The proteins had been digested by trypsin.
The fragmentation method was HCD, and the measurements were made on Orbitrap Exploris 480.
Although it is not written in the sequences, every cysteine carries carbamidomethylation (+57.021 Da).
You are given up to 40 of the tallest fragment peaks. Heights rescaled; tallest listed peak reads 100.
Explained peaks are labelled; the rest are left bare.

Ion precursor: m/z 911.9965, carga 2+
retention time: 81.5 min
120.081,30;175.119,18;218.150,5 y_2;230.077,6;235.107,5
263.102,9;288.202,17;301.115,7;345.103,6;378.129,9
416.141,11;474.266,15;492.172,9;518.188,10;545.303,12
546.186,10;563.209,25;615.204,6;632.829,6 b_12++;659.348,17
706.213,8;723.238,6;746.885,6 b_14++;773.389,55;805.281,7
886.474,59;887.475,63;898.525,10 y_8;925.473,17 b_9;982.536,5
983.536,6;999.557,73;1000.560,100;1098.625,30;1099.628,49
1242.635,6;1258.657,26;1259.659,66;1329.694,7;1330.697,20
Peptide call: SGRLPGELDPEIVELAK
Probability: 0.90
Mods: none; Molecular formula: C80H135N21O27; Theoretical neutral mass: 1821.9836 Da; Precursor mass error: -2.8 ppm; Intensity explained: 5%; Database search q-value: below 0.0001
Another precursor seems to contribute: FDDNACVLLNNAGEIR, 2+, precursor 910.93. Ions: 175.119: y_1 | 263.102: b_2 | 288.202: y_2 | 378.129: b_3 | 474.266: y_4 | 492.172: b_4 | 545.303: y_5 | 563.209: b_5 | 659.348: y_6 | 723.238: b_6 | 773.389: y_7 | 886.474: y_8 | 999.557: y_9 | 1098.625: y_10 | 1258.657: y_11 | 1329.694: y_12